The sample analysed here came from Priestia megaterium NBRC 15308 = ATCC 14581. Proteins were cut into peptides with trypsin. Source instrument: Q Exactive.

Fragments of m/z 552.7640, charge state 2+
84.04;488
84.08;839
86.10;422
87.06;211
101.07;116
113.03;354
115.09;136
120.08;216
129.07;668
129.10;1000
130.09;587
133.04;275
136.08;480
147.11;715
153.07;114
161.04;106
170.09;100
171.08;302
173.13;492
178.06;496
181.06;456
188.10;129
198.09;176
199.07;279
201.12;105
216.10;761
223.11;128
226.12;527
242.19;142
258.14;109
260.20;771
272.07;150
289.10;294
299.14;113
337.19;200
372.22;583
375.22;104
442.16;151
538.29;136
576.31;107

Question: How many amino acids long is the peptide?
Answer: 9 amino acid residues.

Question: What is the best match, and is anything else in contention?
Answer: TNTSYYDLK, 0.99

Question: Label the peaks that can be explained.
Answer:
m/z 84.08: imm. K-NH3
m/z 86.10: imm. L/I
m/z 87.06: imm. N
m/z 129.10: y1-H2O
m/z 130.09: y1-NH3
m/z 136.08: imm. Y
m/z 147.11: y1
m/z 188.10: a2
m/z 198.09: b2-H2O
m/z 199.07: b2-NH3
m/z 216.10: b2
m/z 242.19: y2-H2O
m/z 260.20: y2
m/z 299.14: b3-H2O
m/z 375.22: y3
m/z 442.16: int(YYD)
m/z 538.29: y4